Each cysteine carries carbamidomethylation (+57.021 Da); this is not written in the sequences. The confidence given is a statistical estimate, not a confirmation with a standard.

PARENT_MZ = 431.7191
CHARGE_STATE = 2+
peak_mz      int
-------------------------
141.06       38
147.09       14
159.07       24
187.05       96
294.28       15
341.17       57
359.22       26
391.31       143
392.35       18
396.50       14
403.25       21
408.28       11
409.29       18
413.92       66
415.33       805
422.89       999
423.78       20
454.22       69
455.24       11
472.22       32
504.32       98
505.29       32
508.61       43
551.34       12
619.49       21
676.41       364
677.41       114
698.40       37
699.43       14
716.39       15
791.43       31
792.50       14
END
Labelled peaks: 294.28 (y2 +FK) | 391.31 (y3 +P) | 504.32 (y4 +L) | 619.49 (y5 +D) | 676.41 (y6 +G) | 791.43 (y7 +D) | 187.05 (b2 +AD) | 359.22 (b4 +GD) | 472.22 (b5 +L) | 716.39 (b7 +PF) | 341.17 (b4-H2O) | 454.22 (b5-H2O) | 551.34 (b6-H2O) | 698.40 (b7-H2O) | 159.07 (a2) | 422.89 (parent-H2O++) | 392.35 (y3 isotope) | 505.29 (y4 isotope) | 677.41 (y6 isotope) | 699.43 (b7-H2O isotope) | 792.50 (y7 isotope)
Proposed peptide: ADGDLPFK
Conf.: 0.99
Mods: none; Molecular formula: C39H59N9O13; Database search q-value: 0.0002

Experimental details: The sample was sourced from Magallana gigas. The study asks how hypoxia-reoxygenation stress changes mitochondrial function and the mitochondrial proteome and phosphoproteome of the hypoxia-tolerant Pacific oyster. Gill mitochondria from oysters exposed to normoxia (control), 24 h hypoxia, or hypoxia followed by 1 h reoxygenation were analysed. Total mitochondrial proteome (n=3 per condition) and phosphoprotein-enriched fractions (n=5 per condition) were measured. Experimental condition: material: gill mitochondria; extract: phosphoprotein-enriched mitochondrial proteins. Proteolytic enzyme: trypsin. Expect fragment mass errors of up to 0.5 m/z.